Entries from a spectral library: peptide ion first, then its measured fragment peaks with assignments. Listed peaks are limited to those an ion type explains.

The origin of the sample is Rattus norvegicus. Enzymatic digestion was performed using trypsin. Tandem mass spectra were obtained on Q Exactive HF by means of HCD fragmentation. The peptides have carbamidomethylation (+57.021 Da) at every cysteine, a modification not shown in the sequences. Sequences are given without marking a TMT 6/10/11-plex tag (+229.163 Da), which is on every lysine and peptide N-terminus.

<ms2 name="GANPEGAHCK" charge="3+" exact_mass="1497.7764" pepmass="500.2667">
<mzs>110.072 227.103 230.170 284.123 337.188 358.227 376.277 401.216 472.273 494.263 536.309 670.371 673.363 698.366 755.392 798.428 801.421 826.427</mzs>
<intensities>100 3 26 3 24 7 25 7 36 14 42 6 13 10 15 9 9 21</intensities>
<ion>"imm H" "internal PE" "tag ion" "internal PEG" "y3++" "b2" "y1" "y5++" "b3" "p-H2O+++" "y2" "a5" "y3" "b5" "b6" "a7" "y5" "b7"</ion>
</ms2>
Confidence: 99%

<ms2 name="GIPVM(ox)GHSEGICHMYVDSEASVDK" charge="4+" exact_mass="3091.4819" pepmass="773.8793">
<mzs>104.053 110.072 230.170 376.276 400.277 469.260 491.303 512.777 540.933 577.304 584.612 590.372 596.403 605.814 638.970 662.352 671.991 677.405 710.339 730.434 739.345 742.363 748.443 782.361 806.039 810.899 876.415 877.486 957.951 964.518 1064.998 1079.541 1178.606 1341.688</mzs>
<intensities>9 72 32 75 21 8 100 9 52 10 39 49 13 11 37 19 16 92 40 11 14 53 63 14 12 25 12 19 11 28 8 46 23 11</intensities>
<ion>"imm M" "imm H" "tag ion" "y1" "b2" "b7++" "y2" "b8++" "b13+++" "b9++" "b14+++" "y3" "b4" "b10++" "b15+++" "b11++" "b16+++" "y4" "b17+++" "y5-H2O" "b18+++" "b12++" "y5" "b19+++" "b20+++" "b13++" "b14++" "y6" "b15++" "y7" "b17++" "y8" "y9" "y10"</ion>
</ms2>
Confidence: 98%